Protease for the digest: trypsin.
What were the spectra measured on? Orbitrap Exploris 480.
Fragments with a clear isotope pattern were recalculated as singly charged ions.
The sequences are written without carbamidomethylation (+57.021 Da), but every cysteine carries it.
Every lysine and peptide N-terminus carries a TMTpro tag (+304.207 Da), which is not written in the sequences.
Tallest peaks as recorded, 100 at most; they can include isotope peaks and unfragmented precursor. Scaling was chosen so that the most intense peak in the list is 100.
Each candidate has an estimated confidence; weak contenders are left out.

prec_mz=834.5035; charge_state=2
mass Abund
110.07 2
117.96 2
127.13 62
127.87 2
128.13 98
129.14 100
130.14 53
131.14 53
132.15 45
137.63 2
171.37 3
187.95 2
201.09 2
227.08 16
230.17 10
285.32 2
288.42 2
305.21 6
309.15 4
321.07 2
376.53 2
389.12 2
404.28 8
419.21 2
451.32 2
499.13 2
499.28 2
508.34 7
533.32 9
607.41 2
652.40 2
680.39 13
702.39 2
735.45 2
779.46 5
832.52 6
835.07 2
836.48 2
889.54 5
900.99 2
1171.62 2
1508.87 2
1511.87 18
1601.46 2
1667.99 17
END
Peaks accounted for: 451.32 [y1], 508.34 [y2], 607.41 [y3], 832.52 [y5], 889.54 [y6], 404.28 [b1], 533.32 [b2], 680.39 [b3], 779.46 [b4], 836.48 [b5], 652.40 [a3], 1667.99 [precursor], 305.21 [intact tag], 127.13 [reporter ion], 128.13 [reporter ion], 129.14 [reporter ion], 130.14 [reporter ion], 131.14 [reporter ion], 132.15 [reporter ion]
Call: VEFVGPQVGK - 99%
Theoretical neutral mass: 1666.9903 Da | Error: +1.3 ppm | Intensity explained: 84% | Backbone bonds with an ion: 8 of 9 | Residues whose order the peaks leave open: P6-Q7